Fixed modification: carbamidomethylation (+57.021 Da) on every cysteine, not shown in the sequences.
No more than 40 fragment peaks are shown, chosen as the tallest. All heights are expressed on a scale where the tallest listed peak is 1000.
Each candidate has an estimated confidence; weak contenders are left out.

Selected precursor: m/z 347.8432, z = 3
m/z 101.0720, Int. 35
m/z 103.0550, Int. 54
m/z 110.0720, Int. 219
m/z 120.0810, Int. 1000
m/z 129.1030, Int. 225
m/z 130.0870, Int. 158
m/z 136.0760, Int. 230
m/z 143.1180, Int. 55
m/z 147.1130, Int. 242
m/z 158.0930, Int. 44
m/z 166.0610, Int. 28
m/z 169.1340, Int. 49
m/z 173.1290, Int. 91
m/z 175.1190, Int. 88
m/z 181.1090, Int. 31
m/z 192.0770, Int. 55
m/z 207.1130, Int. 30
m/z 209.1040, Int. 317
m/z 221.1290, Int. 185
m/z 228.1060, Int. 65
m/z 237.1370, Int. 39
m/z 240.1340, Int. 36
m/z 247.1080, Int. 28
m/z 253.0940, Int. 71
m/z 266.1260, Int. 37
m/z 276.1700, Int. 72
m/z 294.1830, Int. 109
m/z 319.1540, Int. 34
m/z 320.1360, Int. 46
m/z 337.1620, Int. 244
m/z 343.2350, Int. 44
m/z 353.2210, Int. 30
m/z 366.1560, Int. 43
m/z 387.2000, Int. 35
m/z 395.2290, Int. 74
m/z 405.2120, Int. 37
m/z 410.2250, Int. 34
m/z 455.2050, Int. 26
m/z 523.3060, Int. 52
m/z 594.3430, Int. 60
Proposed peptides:
1. AHQYFTFK, probability 99%
Calculated monoisotopic mass: 1040.5080 Da | Share of listed intensity explained: 71% | Cleavages seen: 5 of 7 | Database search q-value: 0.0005 | Protein: NADP-dependent alcohol dehydrogenase C (NCU04823, V5IN22) | Residues: 232-239 | Organism: Neurospora crassa | Neutral mass: 1040.508 Da | Residues whose order the peaks leave open: A1-H2, Y4-F5
Ions assigned:
mz,ion
120.0810,imm(F)
209.1040,b(2)+
337.1620,b(3)+
147.1130,y(1)+
136.0760,imm(Y)
129.1030,y(1)-H2O+
110.0720,imm(H)
130.0870,y(1)-NH3+
294.1830,y(2)+
395.2290,y(3)+
276.1700,y(2)-H2O+
320.1360,b(3)-NH3+
266.1260,int(HQ)
101.0720,imm(Q)
319.1540,b(3)-H2O+
181.1090,a(2)+

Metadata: Biological source: Neurospora crassa. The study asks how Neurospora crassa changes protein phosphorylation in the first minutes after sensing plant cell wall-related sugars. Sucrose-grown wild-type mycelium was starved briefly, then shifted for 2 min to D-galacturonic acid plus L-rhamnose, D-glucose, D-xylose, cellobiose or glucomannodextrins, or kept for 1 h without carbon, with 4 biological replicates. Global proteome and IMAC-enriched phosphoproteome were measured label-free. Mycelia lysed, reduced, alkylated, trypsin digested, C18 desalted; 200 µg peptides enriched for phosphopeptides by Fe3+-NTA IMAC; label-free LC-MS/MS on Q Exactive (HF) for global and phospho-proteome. Recorded for this sample: strain: FGSC 2489; genotype: wild type; medium: Vogel's salts, pre-grown on 2% sucrose; treatment: D-galacturonic acid + L-rhamnose; dose: 1 mM each; time: 2 minute. The protease here was trypsin.